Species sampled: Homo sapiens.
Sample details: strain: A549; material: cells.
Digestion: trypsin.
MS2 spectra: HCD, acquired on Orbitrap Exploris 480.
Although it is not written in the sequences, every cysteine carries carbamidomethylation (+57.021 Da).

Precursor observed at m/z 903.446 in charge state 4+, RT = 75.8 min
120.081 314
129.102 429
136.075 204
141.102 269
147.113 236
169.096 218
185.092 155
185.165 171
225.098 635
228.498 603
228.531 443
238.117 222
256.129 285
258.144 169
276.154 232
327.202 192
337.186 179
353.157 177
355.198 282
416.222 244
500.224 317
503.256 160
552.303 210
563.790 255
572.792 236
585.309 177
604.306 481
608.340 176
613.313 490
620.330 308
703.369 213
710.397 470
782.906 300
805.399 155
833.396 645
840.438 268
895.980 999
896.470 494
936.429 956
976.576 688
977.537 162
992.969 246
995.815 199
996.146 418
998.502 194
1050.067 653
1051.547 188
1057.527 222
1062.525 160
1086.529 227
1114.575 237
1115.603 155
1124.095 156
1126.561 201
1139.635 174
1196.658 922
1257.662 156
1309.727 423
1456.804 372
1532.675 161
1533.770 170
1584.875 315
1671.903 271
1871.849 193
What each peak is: a2+ (141.102), b2+ (169.096), b3-H2O+ (238.117), b3+ (256.129), SVA internal (258.144), a4+ (327.202), b4-H2O+ (337.186), b4+ (355.198), y4+ (416.222), y5+ (503.256), y6+ (604.306), b7-H2O+ (608.340), y7+ (703.369), y8+ (840.438), y18++ (936.429), y19++ (992.969), y28+++ (995.815), y28+++ iso1 (996.146), y10+ (998.502), y30+++ (1062.525), y15+ (1532.675), y29-H2O++ (1533.770), y18+ (1871.849)
Suggested sequence: APSVATVGSICDLNLKIPEINSSDMSAHVTSPSGR - 90%
Modifications: only the fixed ones; Molecular formula: C151H252N44O54S2; Explained intensity: 30%; Cleavages seen: 14 of 34; Protein match: Filamin-B (FLNB, O75369); Position in protein: 2105-2139; Protein's organism: Homo sapiens; Order not shown by the fragments: A1-P2, T6-V7, G8-K16, P18-I20, N21-M25, S26-A27, P32-R35